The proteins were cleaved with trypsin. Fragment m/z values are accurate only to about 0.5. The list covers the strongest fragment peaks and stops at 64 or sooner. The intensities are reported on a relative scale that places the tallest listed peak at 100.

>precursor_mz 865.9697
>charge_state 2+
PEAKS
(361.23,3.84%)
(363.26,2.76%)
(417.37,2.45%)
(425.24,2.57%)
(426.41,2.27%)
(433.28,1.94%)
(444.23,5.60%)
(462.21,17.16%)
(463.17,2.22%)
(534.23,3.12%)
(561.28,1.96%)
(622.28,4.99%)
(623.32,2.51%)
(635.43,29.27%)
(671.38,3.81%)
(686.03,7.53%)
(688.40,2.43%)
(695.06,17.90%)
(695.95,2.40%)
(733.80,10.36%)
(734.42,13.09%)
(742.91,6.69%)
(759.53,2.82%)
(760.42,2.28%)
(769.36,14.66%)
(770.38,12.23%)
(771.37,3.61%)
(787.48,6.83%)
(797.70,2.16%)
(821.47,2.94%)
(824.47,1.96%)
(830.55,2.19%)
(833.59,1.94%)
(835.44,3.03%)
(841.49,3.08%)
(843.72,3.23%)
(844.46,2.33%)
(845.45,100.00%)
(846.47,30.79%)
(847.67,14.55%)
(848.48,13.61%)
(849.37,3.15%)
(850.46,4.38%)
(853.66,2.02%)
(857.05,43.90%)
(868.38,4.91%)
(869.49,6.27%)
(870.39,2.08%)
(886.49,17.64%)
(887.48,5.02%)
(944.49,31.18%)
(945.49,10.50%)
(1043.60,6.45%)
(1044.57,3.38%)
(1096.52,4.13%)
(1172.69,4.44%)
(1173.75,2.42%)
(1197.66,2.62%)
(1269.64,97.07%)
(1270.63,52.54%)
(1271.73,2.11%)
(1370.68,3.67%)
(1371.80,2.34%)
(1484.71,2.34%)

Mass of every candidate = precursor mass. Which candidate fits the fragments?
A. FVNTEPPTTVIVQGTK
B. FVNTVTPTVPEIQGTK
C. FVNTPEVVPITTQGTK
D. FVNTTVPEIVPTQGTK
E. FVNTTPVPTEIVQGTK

C
Count of matched b and y ions: 13 for A, 11 for B, 19 for C, 13 for D and 10 for E.

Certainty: firm
Annotated peaks: {"b3": 361.23, "y4": 433.28, "b4-18": 444.23, "b4": 462.21, "b4 iso1": 463.17, "y5": 534.23, "y6 or y12^2+": 635.43, "b6-17": 671.38, "y13^2+": 686.03, "b6": 688.40, "y14-18^2+": 733.80, "y14^2+": 742.91, "a7": 759.53, "b7-18": 769.36, "b7": 787.48, "y8": 845.45, "y8 iso1": 846.47, "precursor-18^2+": 857.05, "b8-18": 868.38, "b8-17": 869.49, "b8-17 iso1": 870.39, "b8": 886.49, "b8 iso1": 887.48, "y9": 944.49, "y9 iso1": 945.49, "y10": 1043.60, "y10 iso1": 1044.57, "b10": 1096.52, "y11": 1172.69, "y11 iso1": 1173.75, "b11": 1197.66, "y12": 1269.64, "y12 iso1": 1270.63, "y13": 1370.68, "y13 iso1": 1371.80, "y14": 1484.71}